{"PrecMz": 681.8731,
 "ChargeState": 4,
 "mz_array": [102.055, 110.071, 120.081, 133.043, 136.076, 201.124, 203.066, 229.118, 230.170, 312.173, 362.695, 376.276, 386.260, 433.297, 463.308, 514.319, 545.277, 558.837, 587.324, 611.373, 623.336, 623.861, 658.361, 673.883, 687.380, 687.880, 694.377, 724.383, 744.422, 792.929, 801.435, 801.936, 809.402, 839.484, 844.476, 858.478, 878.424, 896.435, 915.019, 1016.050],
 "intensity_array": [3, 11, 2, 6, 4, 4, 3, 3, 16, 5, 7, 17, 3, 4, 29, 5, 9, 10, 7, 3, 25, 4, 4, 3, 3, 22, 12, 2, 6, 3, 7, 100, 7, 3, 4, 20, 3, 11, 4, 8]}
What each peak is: 376.276 = y1 +K[TMT6plex] | 463.308 = y2 +S | 623.336 = y3 +C[Carbamidomethyl] | 312.173 = y3(2+) | 694.377 = y4 +A | 809.402 = y5 +D | 896.435 = y6 +S | 545.277 = b3 +[TMT6plex]-GEE | 658.361 = b4 +I | 558.837 = b6(2+) +TK[TMT6plex] | 687.880 = b8(2+) +EE | 744.422 = b9(2+) +I | 801.936 = b10(2+) +D | 858.478 = b11(2+) +I | 915.019 = b12(2+) +L | 1016.050 = b14(2+) +SD | 878.424 = y6-H2O | 792.929 = b10-H2O(2+) | 201.124 = internal LS | 203.066 = internal SD | 229.118 = internal ID | 102.055 = Imm-E | 133.043 = Imm-C(cam) | 230.170 = intact tag
Matches:
1) [TMT6plex]-GEEITK[TMT6plex]EEIDILSDAC[Carbamidomethyl]SK[TMT6plex] - 99%
PTMs: a TMT 6/10/11-plex tag on the N-terminus, a TMT 6/10/11-plex tag on K6, carbamidomethylation on C16 and a TMT 6/10/11-plex tag on K18
Monoisotopic mass: 2723.4508 Da
Mass error: +4.6 ppm
Matched intensity: 82%
Bond coverage: 13 of 17
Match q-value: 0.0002
Protein: Mitochondrial proton/calcium exchanger protein (Letm1, Q5XIN6)
Taxon: Rattus norvegicus
Observed mass: 2723.463 Da
Residues whose order the peaks leave open: G1-E3, T5-K6

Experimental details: organism=Rattus norvegicus. Proteolysis: trypsin. Run on LTQ Orbitrap Elite.